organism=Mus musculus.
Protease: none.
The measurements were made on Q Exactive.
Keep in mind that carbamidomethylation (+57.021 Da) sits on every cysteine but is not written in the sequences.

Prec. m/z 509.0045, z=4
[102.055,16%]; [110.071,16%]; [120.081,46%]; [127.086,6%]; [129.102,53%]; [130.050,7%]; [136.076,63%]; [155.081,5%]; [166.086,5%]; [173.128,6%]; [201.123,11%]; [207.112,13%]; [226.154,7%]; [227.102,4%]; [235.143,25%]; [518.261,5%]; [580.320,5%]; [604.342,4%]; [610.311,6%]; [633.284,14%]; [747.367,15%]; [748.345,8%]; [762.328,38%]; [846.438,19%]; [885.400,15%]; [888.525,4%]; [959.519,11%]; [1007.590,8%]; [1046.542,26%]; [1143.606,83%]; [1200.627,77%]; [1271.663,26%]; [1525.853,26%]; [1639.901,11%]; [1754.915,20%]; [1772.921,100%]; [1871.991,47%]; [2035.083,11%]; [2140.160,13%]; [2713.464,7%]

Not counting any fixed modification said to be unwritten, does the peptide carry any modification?
No, nothing to report.

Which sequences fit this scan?
KPEYDEAGPSIVHRKCF
How sure: 0.99

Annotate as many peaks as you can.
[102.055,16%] Imm-E; [110.071,16%] Imm-H; [120.081,46%] Imm-F; [127.086,6%] int(GP-CO); [129.102,53%] unassigned; [130.050,7%] unassigned; [136.076,63%] Imm-Y; [155.081,5%] int(GP); [166.086,5%] y(1)+; [173.128,6%] int(SI-CO); [201.123,11%] int(SI); [207.112,13%] unassigned; [226.154,7%] b(2)+; [227.102,4%] int(PE); [235.143,25%] unassigned; [518.261,5%] b(4)+; [580.320,5%] unassigned; [604.342,4%] unassigned; [610.311,6%] y(4)+; [633.284,14%] b(5)+; [747.367,15%] y(5)+; [748.345,8%] unassigned; [762.328,38%] b(6)+; [846.438,19%] y(6)+; [885.400,15%] unassigned; [888.525,4%] unassigned; [959.519,11%] y(7)+; [1007.590,8%] unassigned; [1046.542,26%] unassigned; [1143.606,83%] y(9)+; [1200.627,77%] y(10)+; [1271.663,26%] y(11)+; [1525.853,26%] unassigned; [1639.901,11%] unassigned; [1754.915,20%] unassigned; [1772.921,100%] unassigned; [1871.991,47%] unassigned; [2035.083,11%] unassigned; [2140.160,13%] unassigned; [2713.464,7%] unassigned

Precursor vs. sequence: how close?
Taking 509.0032 as the calculated m/z, the error equals +2.6 ppm.

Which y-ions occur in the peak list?
y1, y4, y5, y6, y7, y9, y10 and y11.

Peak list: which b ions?
b2, b4, b5 and b6.

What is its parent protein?
Actin, gamma-enteric smooth muscle (Actg2, P63268), residues 360 to 376.